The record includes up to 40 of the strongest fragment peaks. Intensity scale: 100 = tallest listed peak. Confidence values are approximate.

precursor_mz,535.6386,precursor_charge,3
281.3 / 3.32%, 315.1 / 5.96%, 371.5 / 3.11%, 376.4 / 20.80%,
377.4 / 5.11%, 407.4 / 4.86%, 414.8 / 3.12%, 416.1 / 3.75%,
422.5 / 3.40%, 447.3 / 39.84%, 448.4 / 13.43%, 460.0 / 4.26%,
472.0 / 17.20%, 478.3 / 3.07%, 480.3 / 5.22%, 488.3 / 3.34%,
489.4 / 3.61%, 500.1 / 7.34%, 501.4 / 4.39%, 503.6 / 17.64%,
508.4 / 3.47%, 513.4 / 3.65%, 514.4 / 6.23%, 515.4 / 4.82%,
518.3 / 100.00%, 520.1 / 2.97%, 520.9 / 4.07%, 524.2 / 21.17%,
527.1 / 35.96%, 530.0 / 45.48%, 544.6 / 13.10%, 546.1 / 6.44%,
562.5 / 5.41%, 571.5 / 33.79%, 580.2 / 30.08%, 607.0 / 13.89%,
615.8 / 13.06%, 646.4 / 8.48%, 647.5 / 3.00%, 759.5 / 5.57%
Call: NTK(+229.16)GEAEQAAK(+229.16) (almost certain)
Formula: C62[13C]8H119N17[15N]2O23 | Share of listed intensity explained: 57% | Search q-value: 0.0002 | Taxon: Mus musculus | Order not shown by the fragments: N1-G4, A6-E7
Explained peaks:
376.4: y1
377.4: y1 M+1
447.3: y2
448.4: y2 M+1
488.3: y7^2+
501.4: y3-NH3
518.3: y3
530.0: p-H2O^3+
544.6: b8^2+
580.2: b9^2+
615.8: b10^2+
646.4: y4
647.5: y4 M+1
759.5: b5

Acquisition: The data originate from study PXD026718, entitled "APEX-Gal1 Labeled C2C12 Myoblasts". The biological material was derived from Mus musculus. Lysate methanol-precipitated, dissolved in urea, reduced with TCEP, alkylated with iodoacetamide, biotinylated proteins enriched on streptavidin beads, trypsin digested, TMT labeled and pooled; EASY PepMap RSLC C18 nanoLC on Orbitrap Fusion Tribrid. Recorded for this sample: strain: C2C12; material: myoblast cells; treatment: APEX-galectin-1 proximity labeling; extract: streptavidin enrichment of biotinylated proteins. Cleaved with trypsin. Spectra from Orbitrap Fusion, fragmentation method CID. The fragment scans are low resolution (about ±0.5 m/z).